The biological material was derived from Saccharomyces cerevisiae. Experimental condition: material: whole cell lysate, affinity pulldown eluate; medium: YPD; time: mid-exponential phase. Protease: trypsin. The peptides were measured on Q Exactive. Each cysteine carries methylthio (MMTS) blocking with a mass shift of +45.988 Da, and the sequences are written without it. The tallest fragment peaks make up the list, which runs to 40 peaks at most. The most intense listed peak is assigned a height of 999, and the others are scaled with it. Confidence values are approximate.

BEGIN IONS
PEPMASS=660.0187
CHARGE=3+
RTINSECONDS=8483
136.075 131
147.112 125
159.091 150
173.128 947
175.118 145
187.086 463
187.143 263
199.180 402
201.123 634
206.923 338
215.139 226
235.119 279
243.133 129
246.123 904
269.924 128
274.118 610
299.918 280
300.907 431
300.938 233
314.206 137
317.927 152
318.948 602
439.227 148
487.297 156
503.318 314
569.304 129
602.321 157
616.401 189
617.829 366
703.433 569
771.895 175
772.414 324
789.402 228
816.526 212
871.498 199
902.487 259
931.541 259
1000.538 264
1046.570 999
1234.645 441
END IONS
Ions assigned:
y1 +R 175.118
y4 +ALQ 487.297
y5 +D 602.321
y8 +VAV 871.498
y9 +E 1000.538
y10(2+) +H 569.304
y11 +P 1234.645
y11(2+) 617.829
b2 +SL 201.123
b3 +L 314.206
a2 173.128
Putative IDs:
1) SLLEMGIPHEVAVDALQR (confident)
Modifications: none; Bonds covered: 9 of 17; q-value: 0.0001; Taxon: Saccharomyces cerevisiae; Neutral mass: 1977.034 Da